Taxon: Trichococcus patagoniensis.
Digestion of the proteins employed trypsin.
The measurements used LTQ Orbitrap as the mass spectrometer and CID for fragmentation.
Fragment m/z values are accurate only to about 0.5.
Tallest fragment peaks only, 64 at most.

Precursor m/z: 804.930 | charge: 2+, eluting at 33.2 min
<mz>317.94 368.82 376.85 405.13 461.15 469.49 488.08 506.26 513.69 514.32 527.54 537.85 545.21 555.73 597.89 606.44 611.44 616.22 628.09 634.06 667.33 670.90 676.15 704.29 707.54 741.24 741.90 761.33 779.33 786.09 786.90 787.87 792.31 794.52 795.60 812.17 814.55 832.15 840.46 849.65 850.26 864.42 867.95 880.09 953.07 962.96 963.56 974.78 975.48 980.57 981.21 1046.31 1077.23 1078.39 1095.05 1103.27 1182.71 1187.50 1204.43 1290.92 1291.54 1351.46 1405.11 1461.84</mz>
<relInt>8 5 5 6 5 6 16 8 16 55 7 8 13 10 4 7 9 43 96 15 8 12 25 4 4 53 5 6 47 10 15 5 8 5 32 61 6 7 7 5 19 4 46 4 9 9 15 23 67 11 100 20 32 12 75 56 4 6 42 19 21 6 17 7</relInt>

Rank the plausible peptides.
TGVFTGAYAINPVNGK
Conf.: 99%

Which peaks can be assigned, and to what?
317.94 [y3] | 376.85 [a4] | 405.13 [b4] | 488.08 [b5-H2O or y9^2+] | 506.26 [b5] | 514.32 [y5] | 545.21 [b6-H2O] | 616.22 [b7-H2O] | 628.09 [y6] | 634.06 [b7] | 676.15 [y13^2+] | 741.24 [y7] | 795.60 [precursor-H2O^2+] | 812.17 [y8] | 850.26 [b9-H2O] | 867.95 [b9] | 975.48 [y9] | 981.21 [b10] | 1046.31 [y10] | 1077.23 [b11-H2O] | 1078.39 [b11-H2O 13C] | 1103.27 [y11] | 1187.50 [y12-NH3] | 1204.43 [y12] | 1291.54 [b13] | 1351.46 [y13]